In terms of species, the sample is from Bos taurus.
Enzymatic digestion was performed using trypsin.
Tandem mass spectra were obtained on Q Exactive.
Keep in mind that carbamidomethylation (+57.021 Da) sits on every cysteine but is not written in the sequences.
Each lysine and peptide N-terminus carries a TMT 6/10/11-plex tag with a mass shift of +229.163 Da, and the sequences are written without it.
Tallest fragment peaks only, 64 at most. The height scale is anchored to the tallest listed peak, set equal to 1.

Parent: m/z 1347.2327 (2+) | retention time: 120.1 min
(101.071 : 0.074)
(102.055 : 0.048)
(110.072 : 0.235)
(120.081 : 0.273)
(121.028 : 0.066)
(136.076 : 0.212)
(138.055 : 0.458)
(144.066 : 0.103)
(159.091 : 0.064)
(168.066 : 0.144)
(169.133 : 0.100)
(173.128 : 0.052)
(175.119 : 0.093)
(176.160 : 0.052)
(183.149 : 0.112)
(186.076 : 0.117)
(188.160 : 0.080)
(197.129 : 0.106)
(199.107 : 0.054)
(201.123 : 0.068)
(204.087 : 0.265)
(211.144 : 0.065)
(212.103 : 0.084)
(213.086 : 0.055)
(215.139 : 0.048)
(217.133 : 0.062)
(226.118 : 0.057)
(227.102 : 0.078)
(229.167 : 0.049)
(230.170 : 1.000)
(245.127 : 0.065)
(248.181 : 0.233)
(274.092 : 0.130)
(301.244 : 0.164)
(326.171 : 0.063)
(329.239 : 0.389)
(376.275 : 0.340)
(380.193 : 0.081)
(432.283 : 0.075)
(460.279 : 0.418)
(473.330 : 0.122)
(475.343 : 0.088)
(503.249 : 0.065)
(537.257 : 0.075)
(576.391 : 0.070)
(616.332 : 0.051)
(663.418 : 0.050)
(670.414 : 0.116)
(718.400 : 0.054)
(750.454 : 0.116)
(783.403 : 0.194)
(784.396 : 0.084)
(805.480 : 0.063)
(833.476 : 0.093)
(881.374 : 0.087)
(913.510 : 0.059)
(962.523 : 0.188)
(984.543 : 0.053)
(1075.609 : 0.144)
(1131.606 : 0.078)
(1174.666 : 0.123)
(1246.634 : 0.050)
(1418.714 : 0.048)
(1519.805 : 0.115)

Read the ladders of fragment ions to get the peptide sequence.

Precursor record: m/z 1347.2327 | charge 2+ | neutral mass 2692.451 Da.

y ladder as read from the C-terminus, with water plus a proton (19.018) as the base:
y1 376.275: +357.257 = K(+229.16)
y2 475.343: +99.068 = V
y3 576.391: +101.048 = T
y4 663.418: +87.027 = S
y5 750.454: +87.036 = S
y6 913.510: +163.056 = Y
y7 984.543: +71.033 = A
y8 1131.606: +147.063 = F
y9 1246.634: +115.028 = D
y11 1418.714: +172.080 = a gap that could be A + T
Taking the last y ion from MH+ leaves 1274.74 = residues not identified by this step

b ions, from the N-terminus, starting at a proton (1.007):
b1 329.239: +328.232 = V with the terminal +229.16
b2 460.279: +131.040 = M
b4 670.414: +210.135 = a gap that could be L/I + P
b5 833.476: +163.062 = Y
b6 962.523: +129.047 = E
b7 1075.609: +113.086 = L/I
b8 1174.666: +99.057 = V

The complement of y 1418.714 lies 101.09 from b 1174.666: T

Combined: VM<210.135>YELVT<172.080>DFAYSSTVK. These steps give only the mass of each gap. Any L could be I.

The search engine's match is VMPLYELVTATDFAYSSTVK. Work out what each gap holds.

PL weighs 210.137, for the gap of 210.135.
AT weighs 172.085, for the gap of 172.080.
The peptide's calculated mass is 2692.444 Da.

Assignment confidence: high, 99%
Fragment matches: {"y1": 376.275, "y2": 475.343, "y3": 576.391, "y4": 663.418, "y5": 750.454, "y6": 913.510, "y7": 984.543, "y8": 1131.606, "y9": 1246.634, "y11": 1418.714, "y12": 1519.805, "b1": 329.239, "b2": 460.279, "b4": 670.414, "b5": 833.476, "b6": 962.523, "b7": 1075.609, "b8": 1174.666, "a1": 301.244, "a2": 432.283, "a5": 805.480, "int PLYE": 503.249, "int PLYEL": 616.332, "immonium E": 102.055, "immonium F": 120.081, "immonium Y": 136.076, "intact tag": 230.170}